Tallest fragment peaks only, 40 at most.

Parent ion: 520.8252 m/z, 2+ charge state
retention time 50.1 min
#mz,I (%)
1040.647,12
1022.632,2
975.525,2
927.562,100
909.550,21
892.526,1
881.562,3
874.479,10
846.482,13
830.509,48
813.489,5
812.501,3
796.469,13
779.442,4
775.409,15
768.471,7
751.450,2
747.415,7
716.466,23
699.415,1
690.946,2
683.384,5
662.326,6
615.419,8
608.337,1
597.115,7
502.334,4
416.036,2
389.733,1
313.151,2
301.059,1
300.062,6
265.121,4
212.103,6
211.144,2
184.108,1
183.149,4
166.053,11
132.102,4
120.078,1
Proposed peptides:
1) IPNTIRTLL [0.99]
Modifications: none
Formula: C47H85N13O13
Calculated mass: 1039.6390 Da
Precursor error: -3.0 ppm
Explained intensity: 75%
Observed mass: 1039.636 Da
Annotated peaks: {"927.562": "y8+", "830.509": "y7+", "716.466": "y6+", "909.550": "b8+", "796.469": "b7+", "1040.647": "parent+", "615.419": "y5+", "768.471": "a7+", "212.103": "internal-PN", "813.489": "y7-NH3+", "683.384": "internal-PNTIRT", "502.334": "y4+", "132.102": "y1+", "779.442": "b7-NH3+", "183.149": "a2+", "812.501": "y7-H2O+", "881.562": "a8+", "313.151": "internal-PNT", "211.144": "b2+", "389.733": "b7-H2O++", "892.526": "b8-NH3+", "184.108": "internal-PN-CO"}

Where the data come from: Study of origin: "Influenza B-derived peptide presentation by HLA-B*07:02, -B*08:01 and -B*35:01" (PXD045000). Derived from Homo sapiens. The sample: strain: C1R.B*07:02; material: B-lymphoblastoid cells; genotype: transfected with HLA-B*07:02; treatment: uninfected; extract: HLA class I peptides immunopurified with W6/32 antibody; fraction: pool 5. These are peptides measured without any protease digest. Measured on Q Exactive.